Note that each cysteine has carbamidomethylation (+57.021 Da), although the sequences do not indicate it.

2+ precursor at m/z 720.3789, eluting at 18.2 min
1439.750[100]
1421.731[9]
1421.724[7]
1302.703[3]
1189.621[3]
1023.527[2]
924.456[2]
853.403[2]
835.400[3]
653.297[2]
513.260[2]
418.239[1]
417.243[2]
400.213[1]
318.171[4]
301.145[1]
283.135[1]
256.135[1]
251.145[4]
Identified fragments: 318.171 = y3 +NGK | 417.243 = y4 +V | 1189.621 = y13 | 1302.703 = y14 +L | 251.145 = b2 +HL | 653.297 = b7 | 853.403 = b9 +IS | 924.456 = b10 +A | 1023.527 = b11 +V | 301.145 = y3-NH3 | 400.213 = y4-NH3 | 835.400 = b9-H2O | 1439.750 = precursor
Leading candidate: HLGNGSSISAVVNGK (prob. 99%)
PTMs: none
Formula: C60H102N20O21
Theoretical neutral mass: 1438.7528 Da
Precursor error: -6.7 ppm
Share of listed intensity explained: 86%
Bond coverage: 7 of 14
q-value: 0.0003
Specificity: one end was not made by the enzyme
Order not shown by the fragments: G3-S7, I8-S9, N13-K15

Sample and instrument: Proteins were digested with trypsin.